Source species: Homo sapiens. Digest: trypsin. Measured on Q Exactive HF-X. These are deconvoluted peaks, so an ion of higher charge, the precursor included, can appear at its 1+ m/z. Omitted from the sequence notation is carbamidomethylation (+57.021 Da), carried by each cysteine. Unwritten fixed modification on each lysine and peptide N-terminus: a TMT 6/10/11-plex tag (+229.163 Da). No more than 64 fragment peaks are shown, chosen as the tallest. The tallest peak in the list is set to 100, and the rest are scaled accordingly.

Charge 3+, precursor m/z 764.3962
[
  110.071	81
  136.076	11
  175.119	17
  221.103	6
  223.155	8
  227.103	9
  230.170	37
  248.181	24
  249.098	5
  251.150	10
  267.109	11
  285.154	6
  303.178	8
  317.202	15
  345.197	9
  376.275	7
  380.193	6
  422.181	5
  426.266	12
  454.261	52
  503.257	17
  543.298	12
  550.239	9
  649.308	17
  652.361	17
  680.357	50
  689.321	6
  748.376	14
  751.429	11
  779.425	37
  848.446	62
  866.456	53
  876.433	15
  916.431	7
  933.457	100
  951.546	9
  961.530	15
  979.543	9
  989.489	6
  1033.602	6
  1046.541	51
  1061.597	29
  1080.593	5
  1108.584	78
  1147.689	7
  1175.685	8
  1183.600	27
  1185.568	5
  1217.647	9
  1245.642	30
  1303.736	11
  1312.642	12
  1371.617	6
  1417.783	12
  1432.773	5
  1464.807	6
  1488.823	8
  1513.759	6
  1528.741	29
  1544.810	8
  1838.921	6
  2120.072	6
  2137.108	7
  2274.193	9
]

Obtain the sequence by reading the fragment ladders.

The neutral mass is 2290.167 Da for the 3+ precursor at m/z 764.3962.

The y-ion series, read from the C-terminus, with a start of 19.018 (water plus a proton):
y1 175.119: +156.101 = R
y3 422.181: +247.062 = a gap that could be C(+57.02) + S
y4 550.239: +128.058 = Q
y5 649.308: +99.069 = V
y6 748.376: +99.068 = V
y7 876.433: +128.057 = Q
y8 933.457: +57.024 = G
y9 1046.541: +113.084 = L/I
y10 1183.600: +137.059 = H
y11 1312.642: +129.042 = E
Delta mass, final y ion to intact peptide (MH+): 978.53 = residues not identified by this step

Beginning at a proton (1.007), read the b ions from the N-terminus:
b1 317.202: +316.195 = S with the terminal +229.16
b2 454.261: +137.059 = H
b4 680.357: +226.096 = a gap that could be E + P
b5 779.425: +99.068 = V
b6 866.456: +87.031 = S
b7 979.543: +113.087 = L/I
b8 1108.584: +129.041 = E
b9 1245.642: +137.058 = H

What the steps support is SH[gap 226.096]VSLEHLGQVVQ[gap 247.062]R; they leave the rest open. L is written for L/I.

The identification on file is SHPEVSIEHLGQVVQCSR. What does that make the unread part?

226.096 = PE (calculated 226.095)
247.062 = C(+57.02)S (calculated 247.063)
Peptide mass: 2290.169 Da (calculated).

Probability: 0.99
Fragment annotation:
  933.457 y8
  110.071 Imm-H
  1108.584 b8
  848.446 b6-H2O
  866.456 b6
  454.261 b2
  1046.541 y9
  680.357 b4
  779.425 b5
  230.170 intact tag
  1245.642 b9
  1183.600 y10
  649.308 y5
  652.361 a4
  175.119 y1
  317.202 b1
  961.530 b7-H2O
  876.433 y7
  748.376 y6
  426.266 a2
  1312.642 y11
  267.109 y4-NH3++
  751.429 a5
  251.150 int HL
  951.546 a7
  979.543 b7
  550.239 y4
  1217.647 a9
  227.103 int PE
  223.155 int HL-CO
  916.431 y8-NH3
  285.154 int GQV
  380.193 int IEH
  1080.593 a8
  422.181 y3